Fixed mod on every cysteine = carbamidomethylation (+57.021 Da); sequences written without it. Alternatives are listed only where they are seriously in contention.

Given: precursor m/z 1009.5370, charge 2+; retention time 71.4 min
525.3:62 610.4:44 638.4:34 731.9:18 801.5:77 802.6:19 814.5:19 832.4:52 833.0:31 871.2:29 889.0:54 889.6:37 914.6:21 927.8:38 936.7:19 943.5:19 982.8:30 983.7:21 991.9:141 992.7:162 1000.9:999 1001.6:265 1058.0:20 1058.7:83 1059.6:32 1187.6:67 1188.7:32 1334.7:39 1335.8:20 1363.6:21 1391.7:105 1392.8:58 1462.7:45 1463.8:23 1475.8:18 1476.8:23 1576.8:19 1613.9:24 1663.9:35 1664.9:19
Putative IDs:
  QIISNAGFEGSIYIHQIK, probability 99%
PTMs: none; Mass error: -1.9 ppm; Bond coverage: 13 of 17; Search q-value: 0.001; From protein: Chaperonin GroEL (groEL, P0C923); Protein positions: 453-470; Taxon: Borreliella burgdorferi; Measured neutral mass: 2017.059 Da; Residues whose order the peaks leave open: Q1-I2, H15-K18
Fragment matches:
y4 525.3
b6-NH3 610.4
y5 638.4
y6 801.5
y6 iso1 802.6
b8-NH3 814.5
y15++ 832.4
y16++ 889.0
y7 914.6
b9-NH3 943.5
precursor-H2O++ 1000.9
y8 1001.6
y9 1058.7
y9 iso1 1059.6
y10 1187.6
y10 iso1 1188.7
y11 1334.7
y11 iso1 1335.8
b13-NH3 1363.6
y12 1391.7
y12 iso1 1392.8
y13 1462.7
y13 iso1 1463.8
b14-H2O 1475.8
b14-NH3 1476.8
y14 1576.8
b15-NH3 1613.9
y15 1663.9
y15 iso1 1664.9

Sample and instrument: Taxon: Borreliella burgdorferi. Cell lysate separated on 10-40% glycerol gradient into 20 fractions; filter-aided SDS/urea digestion with trypsin, C18 desalting; nanoAcquity BEH C18 nanoLC, LTQ Orbitrap Velos, top-10 data-dependent CID, label-free. Sample conditions: run type: fraction series; strain: B31-5A4; material: cell lysate; medium: BSK-II medium; extract: glycerol gradient 10-40% fraction; fraction: fraction 7. The proteins underwent trypsin digestion. How were the spectra acquired? On LTQ Orbitrap Velos, using CID. Fragment m/z values are accurate only to about 0.5.